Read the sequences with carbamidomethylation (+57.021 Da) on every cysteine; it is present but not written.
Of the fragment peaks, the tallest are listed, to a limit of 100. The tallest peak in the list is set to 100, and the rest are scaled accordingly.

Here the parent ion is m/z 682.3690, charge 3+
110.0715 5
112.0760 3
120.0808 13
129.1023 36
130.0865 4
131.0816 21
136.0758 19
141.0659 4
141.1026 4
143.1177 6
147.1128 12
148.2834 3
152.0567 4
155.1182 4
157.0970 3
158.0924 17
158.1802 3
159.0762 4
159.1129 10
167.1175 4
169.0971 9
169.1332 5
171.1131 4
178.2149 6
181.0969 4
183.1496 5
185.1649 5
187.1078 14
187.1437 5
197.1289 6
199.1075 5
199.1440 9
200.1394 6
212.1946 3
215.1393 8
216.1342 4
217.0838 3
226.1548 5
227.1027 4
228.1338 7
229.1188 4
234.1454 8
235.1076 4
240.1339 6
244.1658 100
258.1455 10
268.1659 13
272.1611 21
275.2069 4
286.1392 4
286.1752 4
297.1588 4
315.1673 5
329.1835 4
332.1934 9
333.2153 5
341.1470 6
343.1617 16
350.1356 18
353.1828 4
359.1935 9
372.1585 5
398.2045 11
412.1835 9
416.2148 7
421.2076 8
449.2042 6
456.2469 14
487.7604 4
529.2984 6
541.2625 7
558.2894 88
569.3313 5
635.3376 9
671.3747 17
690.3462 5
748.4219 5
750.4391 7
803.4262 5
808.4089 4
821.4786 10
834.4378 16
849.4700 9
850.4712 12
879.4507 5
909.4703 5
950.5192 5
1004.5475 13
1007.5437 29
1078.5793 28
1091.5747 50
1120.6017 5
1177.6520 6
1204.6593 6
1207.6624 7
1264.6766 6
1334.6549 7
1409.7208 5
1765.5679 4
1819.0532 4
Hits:
1. K(ac)PLVDAEKNNLLT(ph)LINK [0.45]
2. (ac)-KPLVDAEKNNLLT(ph)LINK [0.40]
Too few site-determining ions to place the modification firmly.
Precursor neutral mass: 2044.085 Da
Fragment assignments for the leading candidate: [(244.1658, "y4++"), (129.1023, "y1-H2O"), (131.0816, "y2++"), (268.1659, "b2"), (147.1128, "y1"), (143.1177, "a1"), (130.0865, "y1-NH3")]

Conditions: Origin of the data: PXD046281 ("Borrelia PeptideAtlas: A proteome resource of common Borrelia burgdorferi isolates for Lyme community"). The sample under study is from Borreliella burgdorferi. Proteome resource for common Borrelia burgdorferi isolates, built from total proteome, secretome and membrane proteome datasets of laboratory and infective isolates grown under different conditions. These runs cover B31 in stationary phase, surface-biotinylated membrane proteome of B31-5A4, and a high pH fractionated total proteome of B31-5A4. The sample: run type: fraction series; strain: B31-5A4; extract: total proteome, high pH reversed-phase fractionation; fraction: fraction 1.